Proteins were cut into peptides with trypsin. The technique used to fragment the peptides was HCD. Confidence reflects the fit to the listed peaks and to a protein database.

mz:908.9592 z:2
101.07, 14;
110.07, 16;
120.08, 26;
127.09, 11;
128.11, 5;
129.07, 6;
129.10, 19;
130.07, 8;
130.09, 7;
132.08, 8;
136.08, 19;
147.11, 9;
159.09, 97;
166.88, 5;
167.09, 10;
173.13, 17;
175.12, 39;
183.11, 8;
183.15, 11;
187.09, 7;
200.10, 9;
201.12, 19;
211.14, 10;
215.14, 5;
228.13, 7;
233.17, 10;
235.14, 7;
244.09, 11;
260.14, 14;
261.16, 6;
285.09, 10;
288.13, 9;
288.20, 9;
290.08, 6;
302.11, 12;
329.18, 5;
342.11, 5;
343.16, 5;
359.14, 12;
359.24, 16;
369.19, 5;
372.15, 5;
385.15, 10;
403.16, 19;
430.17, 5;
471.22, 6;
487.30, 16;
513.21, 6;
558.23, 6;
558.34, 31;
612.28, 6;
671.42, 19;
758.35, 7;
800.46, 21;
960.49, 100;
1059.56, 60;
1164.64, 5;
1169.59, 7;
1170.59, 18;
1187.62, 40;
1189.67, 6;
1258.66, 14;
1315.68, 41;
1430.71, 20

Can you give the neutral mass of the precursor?
The calculation (m/z − 1.00728) × 2 returns 1815.904 Da.

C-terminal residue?
That is arginine (R).

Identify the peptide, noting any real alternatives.
VTWDGAQVC[+57.0215]ELAQALR
ID confidence: very strong, 99%

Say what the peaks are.
y8 = 960.49; imm(W) = 159.09; y9 = 1059.56; y12 = 1315.68; y10 = 1187.62; y1 = 175.12; y5 = 558.34; y7 = 800.46; y13 = 1430.71; b2 = 201.12; y6 = 671.42; internal TWD = 403.16; y10-NH3 = 1170.59; a2 = 173.13; y3 = 359.24; y4 = 487.30; imm(Q) = 101.07; internal TW-CO = 260.14; y11 = 1258.66; internal WDG = 359.14; internal WD = 302.11; internal DGA = 244.09; internal TWD-H2O = 385.15; y2 = 288.20; internal AQ = 200.10; internal TW = 288.13; b2-H2O = 183.11; internal QV = 228.13; b7 = 758.35; internal GA = 129.07; internal C[+57.0215]E = 290.08; b6-H2O = 612.28; b3-H2O = 369.19; internal DGAQ = 372.15; internal WDGA = 430.17

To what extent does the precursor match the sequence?
Referenced to the computed m/z of 908.9542, the error is +5.5 ppm.